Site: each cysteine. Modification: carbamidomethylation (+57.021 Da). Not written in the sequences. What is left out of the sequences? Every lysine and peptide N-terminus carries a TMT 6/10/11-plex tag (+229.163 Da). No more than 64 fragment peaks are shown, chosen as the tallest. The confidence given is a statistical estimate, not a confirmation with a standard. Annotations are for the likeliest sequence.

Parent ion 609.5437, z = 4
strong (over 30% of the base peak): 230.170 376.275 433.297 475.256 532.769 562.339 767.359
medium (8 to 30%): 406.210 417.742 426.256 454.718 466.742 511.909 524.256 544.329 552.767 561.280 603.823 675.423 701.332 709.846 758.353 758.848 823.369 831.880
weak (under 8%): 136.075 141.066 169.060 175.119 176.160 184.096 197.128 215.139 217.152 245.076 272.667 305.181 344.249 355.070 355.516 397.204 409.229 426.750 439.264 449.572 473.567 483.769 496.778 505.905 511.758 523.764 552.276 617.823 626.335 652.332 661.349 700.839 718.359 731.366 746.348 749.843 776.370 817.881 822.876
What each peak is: 136.075 imm. Y, 217.152 y2++, 230.170 tag ion, 245.076 internal ED, 272.667 y3-H2O++, 355.516 b6+++, 376.275 y1, 409.229 b4-NH3++, 417.742 b4++, 433.297 y2, 466.742 b5-NH3++, 475.256 b5++, 523.764 b6-H2O++, 524.256 b6-NH3++, 532.769 b6++, 544.329 y3-H2O, 552.276 b7-H2O++, 552.767 b7-NH3++, 561.280 b7++, 562.339 y3, 617.823 b8++, 652.332 b9-H3PO4++, 675.423 y4, 709.846 b10-H3PO4++, 767.359 b11-H3PO4++, 831.880 b12-H3PO4++
Ranked matches:
#1 RRYEDDGIS(ph)DDEIEGK - 99%
Elemental formula: C93[13C]8H162N25[15N]2O40P; Calculated monoisotopic mass: 2434.1419 Da; Mass error: +1.6 ppm; Backbone bonds with an ion: 9 of 15; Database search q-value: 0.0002; Protein's organism: Homo sapiens; Residues whose order the peaks leave open: R1-E4, S9-E12

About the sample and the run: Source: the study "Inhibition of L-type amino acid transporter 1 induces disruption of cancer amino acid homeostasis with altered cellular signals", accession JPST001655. Derived from Homo sapiens. Sample details: material: biliary tract cancer cells; strain: KKU-100; time: 30 min; extract: Fe(III)-IMAC phosphopeptide enrichment. Peptides were produced with trypsin as the protease. Acquisition instrument: Q Exactive.